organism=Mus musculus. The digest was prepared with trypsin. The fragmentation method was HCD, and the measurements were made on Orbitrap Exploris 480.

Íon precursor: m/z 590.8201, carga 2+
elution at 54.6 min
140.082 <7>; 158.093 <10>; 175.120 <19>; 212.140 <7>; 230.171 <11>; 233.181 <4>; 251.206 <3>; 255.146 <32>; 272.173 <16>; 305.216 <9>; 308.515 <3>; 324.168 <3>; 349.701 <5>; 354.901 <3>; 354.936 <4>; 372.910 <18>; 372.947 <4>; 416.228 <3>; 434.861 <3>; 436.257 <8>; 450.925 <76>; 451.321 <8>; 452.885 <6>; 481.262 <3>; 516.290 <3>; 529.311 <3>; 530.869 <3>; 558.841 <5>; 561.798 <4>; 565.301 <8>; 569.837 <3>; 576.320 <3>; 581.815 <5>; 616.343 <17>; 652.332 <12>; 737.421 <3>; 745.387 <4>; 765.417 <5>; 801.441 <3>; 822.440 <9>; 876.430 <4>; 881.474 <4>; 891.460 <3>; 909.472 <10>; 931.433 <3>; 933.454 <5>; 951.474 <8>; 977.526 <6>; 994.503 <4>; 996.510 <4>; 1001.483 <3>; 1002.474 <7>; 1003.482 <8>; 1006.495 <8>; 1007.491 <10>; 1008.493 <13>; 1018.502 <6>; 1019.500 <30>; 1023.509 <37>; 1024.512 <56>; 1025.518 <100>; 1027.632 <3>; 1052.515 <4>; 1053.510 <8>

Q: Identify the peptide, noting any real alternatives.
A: [TMTpro]-MESLGSPR (confidence 0.99)

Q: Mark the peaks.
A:
175.12	y1
272.17	y2
416.23	y4
529.31	y5
616.34	y6
745.39	y7
436.26	b1
565.30	b2
652.33	b3
765.42	b4
822.44	b5
909.47	b6
158.09	y1-NH3
255.15	y2-NH3
891.46	b6-H2O
737.42	a4
881.47	a6
581.82	prec-H2O++
305.22	cleaved tag

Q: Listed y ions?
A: y1, y2, y4, y5, y6 and y7.

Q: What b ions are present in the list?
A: b1, b2, b3, b4, b5 and b6.